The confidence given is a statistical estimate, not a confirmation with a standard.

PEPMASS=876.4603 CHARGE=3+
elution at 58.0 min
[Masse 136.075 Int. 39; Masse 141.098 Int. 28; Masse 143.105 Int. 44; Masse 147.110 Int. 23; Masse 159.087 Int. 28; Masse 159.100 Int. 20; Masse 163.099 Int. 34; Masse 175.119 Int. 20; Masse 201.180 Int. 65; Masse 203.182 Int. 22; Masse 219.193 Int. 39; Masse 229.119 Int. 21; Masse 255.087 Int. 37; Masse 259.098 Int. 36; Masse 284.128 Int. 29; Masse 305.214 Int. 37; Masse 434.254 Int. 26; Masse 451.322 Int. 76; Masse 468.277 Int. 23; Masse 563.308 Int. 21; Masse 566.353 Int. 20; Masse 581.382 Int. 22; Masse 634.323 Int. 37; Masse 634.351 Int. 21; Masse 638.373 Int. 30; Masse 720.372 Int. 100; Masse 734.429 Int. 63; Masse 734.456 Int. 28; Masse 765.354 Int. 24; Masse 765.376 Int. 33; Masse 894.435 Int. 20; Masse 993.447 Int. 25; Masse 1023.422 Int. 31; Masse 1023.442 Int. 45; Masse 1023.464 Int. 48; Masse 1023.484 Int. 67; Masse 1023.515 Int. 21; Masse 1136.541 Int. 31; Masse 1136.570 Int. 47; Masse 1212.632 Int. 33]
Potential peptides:
1. [+304.2054]-EEAMEELIDVIESTPADK[+304.2054] (confidence 99%)
Modifications: an iTRAQ 8-plex tag on the N-terminus and an iTRAQ 8-plex tag on K18
Chemical formula: C99[13C]14H187N25[15N]2O41S
Precursor error: +3.1 ppm
Bonds covered: 10 of 17
Precursor neutral mass: 2626.359 Da
Residues whose order the peaks leave open: I8-T14, P15-A16
Matched peaks:
451.322: y1
566.353: y2
734.429: y4
434.254: b1
563.308: b2
634.323: b3
765.376: b4
894.435: b5
1023.464: b6
1136.541: b7
305.214: cleaved tag

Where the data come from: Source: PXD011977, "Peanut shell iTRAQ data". Sample origin: Arachis hypogaea. Sample conditions: run type: fraction series; material: shell; extract: high-pH reversed-phase peptide fraction; itraq channels: mixed treatment conditions. Proteins were proteolysed with trypsin. The peptides were measured on TripleTOF 5600.